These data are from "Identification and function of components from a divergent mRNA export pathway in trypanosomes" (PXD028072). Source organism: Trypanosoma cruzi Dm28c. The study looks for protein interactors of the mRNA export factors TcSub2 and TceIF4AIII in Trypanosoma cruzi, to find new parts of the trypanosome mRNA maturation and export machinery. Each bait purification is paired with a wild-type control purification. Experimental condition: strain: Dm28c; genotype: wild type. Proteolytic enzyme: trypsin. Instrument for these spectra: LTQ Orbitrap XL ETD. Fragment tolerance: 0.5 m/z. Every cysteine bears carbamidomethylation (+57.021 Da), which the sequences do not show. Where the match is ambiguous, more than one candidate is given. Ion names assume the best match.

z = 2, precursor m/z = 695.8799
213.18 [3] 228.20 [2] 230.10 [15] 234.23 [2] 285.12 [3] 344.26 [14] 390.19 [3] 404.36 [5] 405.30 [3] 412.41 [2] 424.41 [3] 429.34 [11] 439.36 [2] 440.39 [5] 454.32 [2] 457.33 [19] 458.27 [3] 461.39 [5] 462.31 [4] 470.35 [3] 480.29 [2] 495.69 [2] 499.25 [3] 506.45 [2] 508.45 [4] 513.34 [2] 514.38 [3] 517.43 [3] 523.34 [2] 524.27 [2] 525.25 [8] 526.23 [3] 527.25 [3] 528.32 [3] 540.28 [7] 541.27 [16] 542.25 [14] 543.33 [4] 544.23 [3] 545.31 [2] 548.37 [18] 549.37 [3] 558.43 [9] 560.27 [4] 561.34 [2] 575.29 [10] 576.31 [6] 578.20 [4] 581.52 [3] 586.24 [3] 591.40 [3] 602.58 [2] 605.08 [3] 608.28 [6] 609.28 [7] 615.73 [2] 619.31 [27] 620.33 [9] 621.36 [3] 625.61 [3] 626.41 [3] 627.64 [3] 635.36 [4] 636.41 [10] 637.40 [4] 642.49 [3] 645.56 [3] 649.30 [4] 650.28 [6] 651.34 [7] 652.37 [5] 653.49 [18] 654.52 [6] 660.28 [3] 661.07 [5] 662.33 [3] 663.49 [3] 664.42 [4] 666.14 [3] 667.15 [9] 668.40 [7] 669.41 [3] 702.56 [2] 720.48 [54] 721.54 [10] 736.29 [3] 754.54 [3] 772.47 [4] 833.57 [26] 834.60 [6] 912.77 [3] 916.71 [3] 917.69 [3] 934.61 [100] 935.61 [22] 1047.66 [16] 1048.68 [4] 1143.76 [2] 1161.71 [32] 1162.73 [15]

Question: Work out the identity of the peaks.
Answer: 213.18 -> b2-NH3; 230.10 -> b2; 234.23 -> y2; 344.26 -> b3; 404.36 -> y4; 429.34 -> a4; 439.36 -> b4-H2O; 457.33 -> b4; 458.27 -> b4 iso1; 461.39 -> y5; 540.28 -> b5-H2O; 541.27 -> b5-NH3; 548.37 -> y6; 549.37 -> y6 iso1; 558.43 -> b5; 619.31 -> y7; 620.33 -> y7 iso1; 636.41 -> y13-H2O^2+; 653.49 -> b6-H2O; 720.48 -> y8; 721.54 -> y8 iso1; 754.54 -> b7-H2O; 772.47 -> b7; 833.57 -> y9; 834.60 -> y9 iso1; 934.61 -> y10; 935.61 -> y10 iso1; 1047.66 -> y11; 1048.68 -> y11 iso1; 1143.76 -> y12-H2O; 1161.71 -> y12; 1162.73 -> y12 iso1

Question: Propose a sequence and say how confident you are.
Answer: {"TQNITITASGGLSK": "99%"}

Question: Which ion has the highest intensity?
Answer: Identity of m/z 934.61: y10 - the last 10 residues (TITASGGLSK), charge 1+.

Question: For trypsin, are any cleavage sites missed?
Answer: It has none.

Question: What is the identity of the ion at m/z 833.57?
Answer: mz=833.57; ion=y9; description=the last 9 residues (ITASGGLSK), charge 1+

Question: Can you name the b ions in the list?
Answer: b2, b3, b4, b5 and b7.